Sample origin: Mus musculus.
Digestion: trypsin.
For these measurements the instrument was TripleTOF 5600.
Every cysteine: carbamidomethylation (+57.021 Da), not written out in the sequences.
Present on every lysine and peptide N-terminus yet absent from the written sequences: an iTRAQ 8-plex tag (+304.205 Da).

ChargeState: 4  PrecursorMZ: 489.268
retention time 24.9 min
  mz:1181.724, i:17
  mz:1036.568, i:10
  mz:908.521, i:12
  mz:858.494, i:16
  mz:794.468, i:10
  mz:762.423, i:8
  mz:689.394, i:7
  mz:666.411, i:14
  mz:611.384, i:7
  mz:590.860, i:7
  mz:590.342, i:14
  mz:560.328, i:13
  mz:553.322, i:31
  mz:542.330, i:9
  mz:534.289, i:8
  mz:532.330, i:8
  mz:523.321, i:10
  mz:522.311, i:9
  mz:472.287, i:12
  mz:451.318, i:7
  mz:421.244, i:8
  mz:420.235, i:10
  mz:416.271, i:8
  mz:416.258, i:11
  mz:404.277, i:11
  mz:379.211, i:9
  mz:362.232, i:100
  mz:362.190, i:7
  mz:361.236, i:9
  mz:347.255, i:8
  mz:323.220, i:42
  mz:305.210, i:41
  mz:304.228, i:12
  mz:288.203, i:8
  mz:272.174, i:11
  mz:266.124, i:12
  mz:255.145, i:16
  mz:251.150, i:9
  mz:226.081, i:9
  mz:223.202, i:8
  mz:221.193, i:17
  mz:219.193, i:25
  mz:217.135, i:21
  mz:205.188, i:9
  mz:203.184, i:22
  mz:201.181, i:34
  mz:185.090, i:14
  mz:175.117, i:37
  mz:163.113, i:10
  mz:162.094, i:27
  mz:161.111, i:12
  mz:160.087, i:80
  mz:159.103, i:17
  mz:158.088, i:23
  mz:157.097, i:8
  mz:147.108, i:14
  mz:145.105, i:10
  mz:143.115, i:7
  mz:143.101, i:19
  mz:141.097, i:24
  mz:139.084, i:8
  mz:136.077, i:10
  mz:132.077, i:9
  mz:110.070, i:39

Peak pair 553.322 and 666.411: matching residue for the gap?
The peaks are 113.089 apart, matching leucine or isoleucine (L/I) with residue mass 113.084.

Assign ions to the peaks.
175.12: y1, 288.20: y2, 416.26: y3, 553.32: y4, 666.41: y5, 794.47: y6, 908.52: y7, 1036.57: y8, 362.23: b1, 560.33: b3, 542.33: b3-H2O, 532.33: a3, 379.21: internal-QLH, 110.07: H immonium

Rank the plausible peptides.
* GPTPFNQNQLHQLR, near certain

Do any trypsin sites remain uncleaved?
Count: 0.

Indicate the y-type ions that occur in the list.
y1, y2, y3, y4, y5, y6, y7 and y8.